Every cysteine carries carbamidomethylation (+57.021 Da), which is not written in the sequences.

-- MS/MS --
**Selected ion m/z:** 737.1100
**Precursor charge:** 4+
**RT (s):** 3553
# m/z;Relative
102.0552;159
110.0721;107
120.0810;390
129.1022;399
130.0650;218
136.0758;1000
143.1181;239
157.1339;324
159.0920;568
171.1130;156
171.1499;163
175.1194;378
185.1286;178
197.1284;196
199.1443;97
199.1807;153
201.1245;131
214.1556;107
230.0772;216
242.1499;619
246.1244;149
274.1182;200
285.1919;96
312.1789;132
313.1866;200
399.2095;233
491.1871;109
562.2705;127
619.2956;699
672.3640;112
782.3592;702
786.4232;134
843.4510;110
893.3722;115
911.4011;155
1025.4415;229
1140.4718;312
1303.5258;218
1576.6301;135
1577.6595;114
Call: AGIALNDNFVKLISWYDNEYGYSHR
Confidence: secure
Other possibilities: none found
Elemental formula: C135H193N35O40 | Intensity explained: 82% | Taxon: Homo sapiens | Order not shown by the fragments: A1-I3, L5-I13, S14-W15
Ion assignments:
- 102.0552: immonium E
- 110.0721: immonium H
- 120.0810: immonium F
- 136.0758: immonium Y
- 143.1181: internal-GI-28
- 157.1339: internal-IA-28
- 159.0920: immonium W
- 171.1130: internal-GI
- 175.1194: y1
- 185.1286: internal-IA
- 201.1245: internal-IS
- 214.1556: a3
- 230.0772: internal-ND
- 242.1499: b3
- 246.1244: internal-SW-28
- 274.1182: internal-SW
- 285.1919: a4
- 312.1789: y2
- 313.1866: b4
- 399.2095: y3
- 491.1871: internal-NDNF
- 562.2705: y4
- 619.2956: y5
- 782.3592: y6
- 911.4011: y7
- 1025.4415: y8
- 1140.4718: y9
- 1303.5258: y10
- 1576.6301: y12

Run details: Sample organism: Homo sapiens. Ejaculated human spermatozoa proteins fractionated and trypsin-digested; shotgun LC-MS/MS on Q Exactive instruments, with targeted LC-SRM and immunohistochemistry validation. The digest was prepared with trypsin. Fragmented using HCD.